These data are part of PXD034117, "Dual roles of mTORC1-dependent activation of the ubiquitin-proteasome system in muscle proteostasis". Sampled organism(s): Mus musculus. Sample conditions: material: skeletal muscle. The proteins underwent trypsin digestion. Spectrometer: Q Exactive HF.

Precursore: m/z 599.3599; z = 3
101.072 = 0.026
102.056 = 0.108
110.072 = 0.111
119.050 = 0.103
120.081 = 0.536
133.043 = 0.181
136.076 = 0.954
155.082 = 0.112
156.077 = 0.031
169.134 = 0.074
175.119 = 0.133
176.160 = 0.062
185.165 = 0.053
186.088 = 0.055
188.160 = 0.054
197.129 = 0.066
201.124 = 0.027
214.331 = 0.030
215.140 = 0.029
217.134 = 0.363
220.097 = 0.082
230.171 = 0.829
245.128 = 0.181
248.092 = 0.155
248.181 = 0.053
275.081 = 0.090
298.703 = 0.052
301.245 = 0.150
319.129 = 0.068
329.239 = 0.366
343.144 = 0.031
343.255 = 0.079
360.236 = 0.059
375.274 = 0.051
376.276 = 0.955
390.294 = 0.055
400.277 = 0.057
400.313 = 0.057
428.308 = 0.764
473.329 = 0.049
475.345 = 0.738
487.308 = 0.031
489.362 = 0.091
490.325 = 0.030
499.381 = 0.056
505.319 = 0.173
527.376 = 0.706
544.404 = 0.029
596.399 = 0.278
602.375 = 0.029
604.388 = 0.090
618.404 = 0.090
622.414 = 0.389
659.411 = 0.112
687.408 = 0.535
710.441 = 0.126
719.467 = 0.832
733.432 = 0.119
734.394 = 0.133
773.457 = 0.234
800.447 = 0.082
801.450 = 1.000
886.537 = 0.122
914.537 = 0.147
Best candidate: [+229.1629]-VVVC[+57.0215]NLYPFVK[+229.1629]
P(correct): 99%
PTMs: a TMT 6/10/11-plex tag on the N-terminus, carbamidomethylation on C4 and a TMT 6/10/11-plex tag on K11
Calculated monoisotopic mass: 1795.0472 Da
Mass error: +5.9 ppm
Bond coverage: 10 of 10
Protein: Bifunctional purine biosynthesis protein ATIC (Atic, Q9CWJ9)
Residues: 98-108
Stretches of unproven order: none
Matched peaks:
101.072 = 0.026 ?
102.056 = 0.108 ?
110.072 = 0.111 ?
119.050 = 0.103 ?
120.081 = 0.536 Imm-F
133.043 = 0.181 Imm-C(cam)
136.076 = 0.954 Imm-Y
155.082 = 0.112 ?
156.077 = 0.031 ?
169.134 = 0.074 ?
175.119 = 0.133 ?
176.160 = 0.062 ?
185.165 = 0.053 ?
186.088 = 0.055 ?
188.160 = 0.054 ?
197.129 = 0.066 ?
201.124 = 0.027 ?
214.331 = 0.030 ?
215.140 = 0.029 ?
217.134 = 0.363 int(PF-CO)
220.097 = 0.082 ?
230.171 = 0.829 cleaved tag
245.128 = 0.181 int(PF)
248.092 = 0.155 ?
248.181 = 0.053 ?
275.081 = 0.090 int(C[+57.0215]N)
298.703 = 0.052 ?
301.245 = 0.150 a1
319.129 = 0.068 ?
329.239 = 0.366 b1
343.144 = 0.031 ?
343.255 = 0.079 ?
360.236 = 0.059 y4++
375.274 = 0.051 ?
376.276 = 0.955 y1
390.294 = 0.055 ?
400.277 = 0.057 ?
400.313 = 0.057 a2
428.308 = 0.764 b2
473.329 = 0.049 ?
475.345 = 0.738 y2
487.308 = 0.031 ?
489.362 = 0.091 ?
490.325 = 0.030 ?
499.381 = 0.056 a3
505.319 = 0.173 ?
527.376 = 0.706 b3
544.404 = 0.029 ?
596.399 = 0.278 ?
602.375 = 0.029 ?
604.388 = 0.090 ?
618.404 = 0.090 ?
622.414 = 0.389 y3
659.411 = 0.112 a4
687.408 = 0.535 b4
710.441 = 0.126 ?
719.467 = 0.832 y4
733.432 = 0.119 ?
734.394 = 0.133 ?
773.457 = 0.234 a5
800.447 = 0.082 ?
801.450 = 1.000 b5
886.537 = 0.122 a6
914.537 = 0.147 b6